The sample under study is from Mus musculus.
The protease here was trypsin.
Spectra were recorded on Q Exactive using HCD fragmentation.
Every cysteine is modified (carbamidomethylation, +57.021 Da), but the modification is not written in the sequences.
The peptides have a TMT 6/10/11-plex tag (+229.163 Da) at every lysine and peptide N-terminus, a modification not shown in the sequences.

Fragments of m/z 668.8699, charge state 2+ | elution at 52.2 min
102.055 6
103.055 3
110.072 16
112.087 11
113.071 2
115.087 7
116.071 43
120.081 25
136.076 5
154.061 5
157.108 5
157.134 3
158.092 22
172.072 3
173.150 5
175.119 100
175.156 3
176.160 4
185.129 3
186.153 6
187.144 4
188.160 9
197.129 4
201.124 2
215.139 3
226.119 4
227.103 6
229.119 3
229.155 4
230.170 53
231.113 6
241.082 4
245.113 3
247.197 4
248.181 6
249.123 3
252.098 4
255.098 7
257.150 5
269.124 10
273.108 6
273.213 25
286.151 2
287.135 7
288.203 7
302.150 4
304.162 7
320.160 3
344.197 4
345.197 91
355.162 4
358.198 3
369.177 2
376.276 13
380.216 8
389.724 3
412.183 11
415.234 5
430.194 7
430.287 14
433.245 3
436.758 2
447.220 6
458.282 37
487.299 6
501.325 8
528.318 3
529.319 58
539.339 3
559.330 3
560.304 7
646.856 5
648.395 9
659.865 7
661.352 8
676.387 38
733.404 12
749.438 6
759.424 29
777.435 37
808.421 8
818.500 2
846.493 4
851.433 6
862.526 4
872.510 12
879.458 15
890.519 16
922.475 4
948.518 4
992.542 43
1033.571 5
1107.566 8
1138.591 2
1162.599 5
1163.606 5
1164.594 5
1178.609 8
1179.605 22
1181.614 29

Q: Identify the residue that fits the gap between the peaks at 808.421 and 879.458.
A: The spacing comes out at 71.037. That corresponds to alanine (A), residue mass 71.037.

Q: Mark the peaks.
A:
175.119 y1 +R
304.162 y2 +E
447.220 y3 +E[+14.0157]
560.304 y4 +L
661.352 y5 +T
808.421 y6 +F
879.458 y7 +A
992.542 y8 +L
345.197 b1 +D
458.282 b2 +L
529.319 b3 +A
676.387 b4 +F
777.435 b5 +T
890.519 b6 +L
1033.571 b7 +E[+14.0157]
157.108 y1-H2O
158.092 y1-NH3
286.151 y2-H2O
287.135 y2-NH3
430.194 y3-NH3
759.424 b5-H2O
872.510 b6-H2O
430.287 a2
501.325 a3
648.395 a4
749.438 a5
862.526 a6
659.865 parent-H2O++
157.134 internal-LA-CO
185.129 internal-LA
187.144 internal-TL-CO
197.129 internal-TL-H2O
215.139 internal-TL
229.155 internal-LE[+14.0157]-CO
231.113 internal-FT-H2O
245.113 internal-E[+14.0157]E-CO
249.123 internal-FT
255.098 internal-E[+14.0157]E-H2O
257.150 internal-LE[+14.0157]
273.108 internal-E[+14.0157]E
302.150 internal-AFT-H2O
320.160 internal-AFT
358.198 internal-TLE[+14.0157]
433.245 internal-LAFT
102.055 imm. E
112.087 imm. R-NH3
120.081 imm. F
230.170 whole tag

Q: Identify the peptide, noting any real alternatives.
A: DLAFTLE[+14.0157]ER
Confidence in the match: highly likely, 90%

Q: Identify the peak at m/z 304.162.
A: m/z 304.162 = y2; the last 2 residues (ER), charge 1+.

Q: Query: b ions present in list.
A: b1, b2, b3, b4, b5, b6 and b7.

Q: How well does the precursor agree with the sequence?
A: Calc. m/z 668.8691, error +1.1 ppm.